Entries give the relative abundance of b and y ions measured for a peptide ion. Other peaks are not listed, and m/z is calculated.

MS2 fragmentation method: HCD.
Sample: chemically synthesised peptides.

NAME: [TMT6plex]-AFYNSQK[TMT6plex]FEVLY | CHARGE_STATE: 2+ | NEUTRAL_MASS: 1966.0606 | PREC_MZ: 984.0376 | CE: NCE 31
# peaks
295.165, 2 y2+
301.207, 12 b1+
448.276, 10 b2+
611.339, 7 b3+
649.369, 14 b7++
722.903, 15 b8++
725.382, 7 b4+
787.424, 100 b9++
812.414, 4 b5+
836.959, 79 b10++
893.501, 52 b11++
940.473, 6 b6+
1027.603, 6 y6+
1155.661, 2 y7+
1242.693, 5 y8+
1297.730, 2 b7+
1356.736, 5 y9+
1444.799, 2 b8+
1519.799, 7 y10+
1573.842, 2 b9+
1666.868, 6 y11+
$$$$

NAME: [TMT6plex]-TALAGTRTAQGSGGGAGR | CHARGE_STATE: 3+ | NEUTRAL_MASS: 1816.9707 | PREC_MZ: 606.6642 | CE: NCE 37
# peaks
175.119, 88 y1+
331.218, 31 b1+
402.255, 38 b2+
417.220, 12 y5+
450.777, 38 b7++
474.242, 25 y6+
515.339, 38 b3+
537.774, 12 y12++
561.274, 25 y7+
586.376, 38 b4+
600.849, 19 b10++
616.808, 19 y14++
618.295, 100 y8+
629.359, 12 b11++
652.327, 44 y15++
672.875, 12 b12++
708.869, 31 y16++
729.897, 25 b14++
744.387, 75 y17++
746.354, 50 y9+
758.407, 88 b15++
793.926, 44 b16++
817.391, 56 y10+
822.437, 88 b17++
918.439, 56 y11+
$$$$

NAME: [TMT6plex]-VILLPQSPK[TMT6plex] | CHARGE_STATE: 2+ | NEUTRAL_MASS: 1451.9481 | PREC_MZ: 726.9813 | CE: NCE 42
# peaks
329.239, 100 b1+
376.276, 22 y1+
442.323, 96 b2+
473.328, 74 y2+
555.407, 76 b3+
560.361, 27 y3+
668.491, 21 b4+
688.419, 5 y4+
785.472, 38 y5+
898.556, 4 y6+
1011.640, 2 y7+
1124.724, 1 y8+
$$$$

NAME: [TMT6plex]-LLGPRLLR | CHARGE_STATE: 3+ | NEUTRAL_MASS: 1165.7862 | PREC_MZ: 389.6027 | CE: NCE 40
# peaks
175.119, 70 y1+
288.203, 18 y2+
327.724, 4 y5++
343.254, 100 b1+
356.235, 7 y6++
383.760, 29 b5++
401.287, 28 y3+
412.777, 12 y7++
440.303, 3 b6++
456.338, 32 b2+
513.360, 45 b3+
711.462, 2 y6+
824.547, 2 y7+
$$$$

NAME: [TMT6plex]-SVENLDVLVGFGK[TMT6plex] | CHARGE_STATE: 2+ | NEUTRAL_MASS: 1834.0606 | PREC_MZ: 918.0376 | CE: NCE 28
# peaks
317.202, 18 b1+
376.276, 16 y1+
416.271, 25 b2+
433.297, 38 y2+
545.313, 35 b3+
580.366, 18 y3+
637.387, 100 y4+
659.356, 16 b4+
736.456, 42 y5+
772.440, 26 b5+
849.540, 42 y6+
887.467, 76 b6+
948.608, 57 y7+
986.536, 34 b7+
1063.635, 18 y8+
1099.620, 26 b8+
1176.719, 6 y9+
1198.688, 29 b9+
1255.710, 6 b10+
1290.762, 11 y10+
1402.778, 6 b11+
1419.804, 4 y11+
1459.799, 2 b12+
$$$$

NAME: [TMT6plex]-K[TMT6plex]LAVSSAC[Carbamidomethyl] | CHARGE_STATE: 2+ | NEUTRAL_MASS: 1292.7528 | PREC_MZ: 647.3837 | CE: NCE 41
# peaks
179.048, 86 y1+
250.086, 28 y2+
337.118, 4 y3+
424.150, 1 y4+
435.812, 69 b4++
479.328, 100 b5++
522.845, 58 b6++
558.363, 10 b7++
587.428, 35 b1+
700.512, 21 b2+
771.549, 36 b3+
870.618, 15 b4+
957.650, 11 b5+
1044.682, 6 b6+
1115.719, 1 b7+
$$$$

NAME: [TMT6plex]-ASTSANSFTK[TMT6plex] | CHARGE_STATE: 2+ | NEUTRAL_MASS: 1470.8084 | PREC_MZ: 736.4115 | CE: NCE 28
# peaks
301.207, 100 b1+
376.276, 86 y1+
388.239, 45 b2+
477.323, 53 y2+
489.287, 50 b3+
576.319, 34 b4+
624.392, 34 y3+
647.356, 29 b5+
711.424, 40 y4+
761.399, 41 b6+
825.467, 41 y5+
848.431, 24 b7+
896.504, 23 y6+
983.536, 41 y7+
995.500, 21 b8+
1084.584, 22 y8+
1096.547, 15 b9+
1171.616, 47 y9+
$$$$

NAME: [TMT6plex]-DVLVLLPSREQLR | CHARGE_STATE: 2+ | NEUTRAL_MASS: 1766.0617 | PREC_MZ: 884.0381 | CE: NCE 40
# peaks
175.119, 45 y1+
288.203, 6 y2+
345.197, 100 b1+
416.262, 54 y3+
444.266, 73 b2+
545.304, 9 y4+
557.350, 93 b3+
656.418, 77 b4+
662.409, 9 y11++
711.943, 35 y12++
740.440, 4 b11++
769.502, 61 b5+
882.586, 29 b6+
885.490, 17 y7+
998.574, 8 y8+
1111.658, 11 y9+
1210.727, 5 y10+
1323.811, 12 y11+
1592.957, 5 b12+
$$$$

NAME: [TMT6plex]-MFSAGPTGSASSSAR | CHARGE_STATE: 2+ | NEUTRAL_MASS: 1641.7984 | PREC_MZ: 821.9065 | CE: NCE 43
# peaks
175.119, 72 y1+
246.156, 8 y2+
361.211, 100 b1+
420.220, 10 y4+
489.236, 7 y11++
507.252, 13 y5+
508.279, 52 b2+
578.289, 16 y6+
595.311, 57 b3+
665.321, 6 y7+
666.348, 36 b4+
722.343, 17 y8+
723.370, 58 b5+
920.443, 16 y10+
921.470, 10 b7+
977.465, 26 y11+
978.492, 12 b8+
1048.502, 18 y12+
1135.534, 21 y13+
1136.561, 9 b10+
1282.602, 21 y14+
$$$$

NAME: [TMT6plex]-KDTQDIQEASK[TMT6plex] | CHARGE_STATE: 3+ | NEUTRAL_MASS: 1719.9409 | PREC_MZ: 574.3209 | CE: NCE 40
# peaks
232.158, 2 y2++
287.674, 3 b3++
351.703, 2 b4++
376.276, 38 y1+
409.216, 9 b5++
463.308, 61 y2+
465.758, 1 b6++
473.292, 63 b2+
510.282, 1 y7++
534.345, 60 y3+
574.340, 24 b3+
663.387, 43 y4+
702.398, 14 b4+
791.446, 24 y5+
817.425, 100 b5+
904.530, 2 y6+
930.509, 10 b6+
1019.557, 2 y7+
$$$$

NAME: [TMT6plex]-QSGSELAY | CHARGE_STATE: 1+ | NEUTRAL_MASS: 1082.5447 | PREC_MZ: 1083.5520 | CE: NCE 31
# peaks
358.229, 34 b1+
445.261, 16 b2+
502.282, 16 b3+
589.314, 21 b4+
718.357, 100 b5+
831.441, 72 b6+
902.478, 50 b7+
$$$$

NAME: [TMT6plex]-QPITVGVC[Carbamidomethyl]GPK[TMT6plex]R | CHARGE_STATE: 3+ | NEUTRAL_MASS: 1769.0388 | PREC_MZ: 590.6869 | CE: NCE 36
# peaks
175.119, 10 y1+
315.218, 1 y3++
343.729, 3 y4++
358.229, 49 b1+
423.745, 3 y5++
455.282, 1 b2+
501.789, 4 y7++
551.324, 3 y8++
568.366, 6 b3+
601.847, 10 y9++
658.390, 5 y10++
669.413, 16 b4+
686.451, 3 y4+
706.916, 100 y11++
768.482, 4 b5+
798.471, 7 b11++
825.503, 13 b6+
846.482, 6 y5+
924.572, 4 b7+
945.550, 2 y6+
1002.572, 10 y7+
1084.602, 2 b8+
1101.640, 4 y8+
1141.624, 1 b9+
1202.688, 8 y9+
1238.677, 2 b10+
1315.772, 1 y10+
1412.824, 5 y11+
$$$$